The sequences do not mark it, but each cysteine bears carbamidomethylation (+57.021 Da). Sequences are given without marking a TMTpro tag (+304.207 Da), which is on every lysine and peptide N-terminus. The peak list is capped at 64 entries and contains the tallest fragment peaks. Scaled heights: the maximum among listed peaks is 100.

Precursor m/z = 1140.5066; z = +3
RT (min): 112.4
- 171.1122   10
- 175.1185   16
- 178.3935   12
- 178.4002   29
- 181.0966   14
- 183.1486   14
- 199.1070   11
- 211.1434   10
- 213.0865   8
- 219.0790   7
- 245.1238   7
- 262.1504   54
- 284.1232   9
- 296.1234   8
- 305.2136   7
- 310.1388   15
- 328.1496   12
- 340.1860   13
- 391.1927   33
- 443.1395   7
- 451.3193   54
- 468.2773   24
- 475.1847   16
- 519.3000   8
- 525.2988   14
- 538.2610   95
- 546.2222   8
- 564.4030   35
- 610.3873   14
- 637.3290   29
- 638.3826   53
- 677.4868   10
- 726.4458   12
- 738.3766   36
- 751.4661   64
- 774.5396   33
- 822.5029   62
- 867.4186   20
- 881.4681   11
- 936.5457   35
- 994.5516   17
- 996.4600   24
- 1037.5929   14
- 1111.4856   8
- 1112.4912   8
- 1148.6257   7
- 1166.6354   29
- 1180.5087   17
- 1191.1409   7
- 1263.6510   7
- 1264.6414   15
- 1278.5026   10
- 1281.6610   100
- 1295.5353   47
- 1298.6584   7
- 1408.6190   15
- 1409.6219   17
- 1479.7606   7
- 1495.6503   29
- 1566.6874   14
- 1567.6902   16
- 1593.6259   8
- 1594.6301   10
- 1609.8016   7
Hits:
1. YGLLANTEDPTEM(ox)ASLDS(ph)DEETVFESR (0.99)
Modifications: oxidation on M13 and phosphorylation on S18; Theoretical neutral mass: 3418.4972 Da; Precursor mass error: +0.2 ppm; Intensity explained: 77%; Backbone bonds with an ion: 20 of 26; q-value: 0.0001; Residues whose order the peaks leave open: P10-T11, E12-A14, S15-S18
Identified fragments: y1 = 175.1185, y2 = 262.1504, y3 = 391.1927, y4 = 538.2610, y5 = 637.3290, y6 = 738.3766, y7 = 867.4186, y8 = 996.4600, y9 = 1111.4856, y13 = 1593.6259, b1 = 468.2773, b2 = 525.2988, b3 = 638.3826, b4 = 751.4661, b5 = 822.5029, b6 = 936.5457, b7 = 1037.5929, b8 = 1166.6354, b9 = 1281.6610, b11 = 1479.7606, y2-NH3 = 245.1238, y10-H3PO4 = 1180.5087, y11-H3PO4 = 1295.5353, y12-H3PO4 = 1408.6190, y13-H3PO4 = 1495.6503, y14-H3PO4 = 1566.6874, b8-H2O = 1148.6257, b9-H2O = 1263.6510, b9-NH3 = 1264.6414, a3 = 610.3873, internal GL = 171.1122, internal PT-H2O = 181.0966, internal PT = 199.1070, internal DP = 213.0865, internal M(ox)A = 219.0790, internal PTE-H2O = 310.1388, internal PTE = 328.1496, internal PTEM(ox) = 475.1847, internal PTEM(ox)A = 546.2222, cleaved tag = 305.2136, y9 13C = 1112.4912, y12-H3PO4 13C = 1409.6219, y14-H3PO4 13C = 1567.6902, y13 13C = 1594.6301

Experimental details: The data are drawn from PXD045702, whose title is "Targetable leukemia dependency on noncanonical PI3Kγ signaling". Taxonomy: Homo sapiens. Urea lysis, reduction/alkylation, LysC/trypsin digestion, TMTpro-18plex labelling, Fe-NTA phosphopeptide enrichment (mini-phos), StageTip desalting; nanoLC on Accucore C18 column, Orbitrap Fusion Lumos with FAIMSpro, high-resolution MS2. The protease here was trypsin. Run on Orbitrap Fusion Lumos, fragmented with HCD.